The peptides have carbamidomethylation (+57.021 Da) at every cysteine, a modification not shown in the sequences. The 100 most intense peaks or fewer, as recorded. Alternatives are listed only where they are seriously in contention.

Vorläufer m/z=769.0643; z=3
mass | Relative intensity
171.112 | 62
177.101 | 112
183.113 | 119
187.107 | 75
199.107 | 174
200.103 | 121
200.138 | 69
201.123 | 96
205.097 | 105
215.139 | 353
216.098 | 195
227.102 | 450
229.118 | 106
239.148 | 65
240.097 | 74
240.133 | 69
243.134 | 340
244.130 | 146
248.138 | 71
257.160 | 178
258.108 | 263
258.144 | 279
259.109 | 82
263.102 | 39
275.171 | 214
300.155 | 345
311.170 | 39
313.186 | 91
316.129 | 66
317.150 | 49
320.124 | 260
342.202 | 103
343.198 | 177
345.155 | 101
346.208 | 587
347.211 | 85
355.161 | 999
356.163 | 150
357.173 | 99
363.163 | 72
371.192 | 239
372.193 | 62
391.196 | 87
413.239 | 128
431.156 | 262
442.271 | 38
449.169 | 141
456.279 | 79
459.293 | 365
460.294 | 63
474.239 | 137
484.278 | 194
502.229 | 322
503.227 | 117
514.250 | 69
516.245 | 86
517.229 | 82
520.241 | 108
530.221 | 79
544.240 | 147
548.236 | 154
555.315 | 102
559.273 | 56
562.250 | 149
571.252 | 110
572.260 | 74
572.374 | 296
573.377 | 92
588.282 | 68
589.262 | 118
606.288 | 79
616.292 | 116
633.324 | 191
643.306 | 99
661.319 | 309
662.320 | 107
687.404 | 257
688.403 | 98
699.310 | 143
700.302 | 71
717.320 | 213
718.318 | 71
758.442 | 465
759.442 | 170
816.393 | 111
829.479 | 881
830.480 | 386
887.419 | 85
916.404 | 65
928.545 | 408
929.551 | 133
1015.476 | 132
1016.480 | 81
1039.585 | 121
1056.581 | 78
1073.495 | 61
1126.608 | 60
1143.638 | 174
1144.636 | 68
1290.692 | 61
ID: unknown

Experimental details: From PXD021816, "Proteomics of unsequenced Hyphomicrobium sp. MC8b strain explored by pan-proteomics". The biological material was derived from Hyphomicrobium sp. MC8b. Sample conditions: strain: MC8b; material: cells; medium: mineral minimal medium; time: exponential phase; genome: PRJEB40967. For digestion, trypsin was used. What were the spectra measured on? Q Exactive HF.